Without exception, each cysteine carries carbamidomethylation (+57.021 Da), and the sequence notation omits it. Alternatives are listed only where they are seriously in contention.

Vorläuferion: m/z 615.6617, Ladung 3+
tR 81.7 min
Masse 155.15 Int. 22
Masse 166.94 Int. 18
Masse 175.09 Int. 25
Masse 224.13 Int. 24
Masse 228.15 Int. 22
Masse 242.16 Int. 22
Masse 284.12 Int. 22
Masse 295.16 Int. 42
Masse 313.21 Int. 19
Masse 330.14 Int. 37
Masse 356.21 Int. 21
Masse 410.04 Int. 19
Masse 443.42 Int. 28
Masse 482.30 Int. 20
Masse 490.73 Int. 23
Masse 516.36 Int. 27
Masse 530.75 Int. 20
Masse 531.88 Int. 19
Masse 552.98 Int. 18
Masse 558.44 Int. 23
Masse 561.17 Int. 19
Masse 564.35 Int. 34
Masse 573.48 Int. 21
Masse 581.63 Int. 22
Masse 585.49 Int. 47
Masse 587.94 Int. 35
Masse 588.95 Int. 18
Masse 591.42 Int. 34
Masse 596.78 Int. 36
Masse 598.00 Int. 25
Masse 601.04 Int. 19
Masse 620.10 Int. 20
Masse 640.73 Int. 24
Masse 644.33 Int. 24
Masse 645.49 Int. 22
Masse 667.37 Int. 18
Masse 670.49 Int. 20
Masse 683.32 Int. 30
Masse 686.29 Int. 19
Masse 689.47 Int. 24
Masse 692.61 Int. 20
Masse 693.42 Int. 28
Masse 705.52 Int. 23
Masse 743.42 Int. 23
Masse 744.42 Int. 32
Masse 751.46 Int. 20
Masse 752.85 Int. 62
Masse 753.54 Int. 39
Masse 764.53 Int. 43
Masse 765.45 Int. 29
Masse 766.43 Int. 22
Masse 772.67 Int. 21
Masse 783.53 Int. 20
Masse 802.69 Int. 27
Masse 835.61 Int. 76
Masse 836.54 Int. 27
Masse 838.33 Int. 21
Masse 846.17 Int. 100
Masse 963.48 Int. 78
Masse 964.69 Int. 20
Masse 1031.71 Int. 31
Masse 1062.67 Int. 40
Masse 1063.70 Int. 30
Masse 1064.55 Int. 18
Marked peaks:
175.09 → y(1)
693.42 → y(6)
764.53 → y(7)
835.61 → y(8)
963.48 → y(9)
482.30 → y(9)(2+)
1062.67 → y(10)
752.85 → y(14)(2+)
802.69 → y(15)(2+)
846.17 → y(16)(2+)
564.35 → y(16)(3+)
596.78 → y(17)(3+)
155.15 → b(2)
242.16 → b(3)
670.49 → b(7)
783.53 → b(8)
836.54 → y(8) 13C
Assignment: GPSVSELIVQAASSSKER
Assignment confidence: very high
Formula: C77H133N23O29 | Precursor mass error: -0.4 ppm | Explained intensity: 37% | Species: Homo sapiens | Precursor neutral mass: 1843.963 Da | Specificity: one end was not made by the enzyme

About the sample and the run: Derived from Homo sapiens. The study asks how the transcriptional cofactor PC4 promotes non-homologous end joining DNA repair and radioresistance in hepatocellular carcinoma cells. Endogenous PC4 was immunoprecipitated from Huh7 cells and its interacting proteins were identified by LC-MS/MS. Experimental condition: strain: Huh7; material: cell lysate; treatment: immunoprecipitation with anti-PC4 antibody; extract: anti-PC4 immunoprecipitate. Protease for the digest: trypsin. Instrument: Orbitrap Fusion (fragmentation by HCD). Fragments were measured at unit resolution, so match them within 0.5 m/z.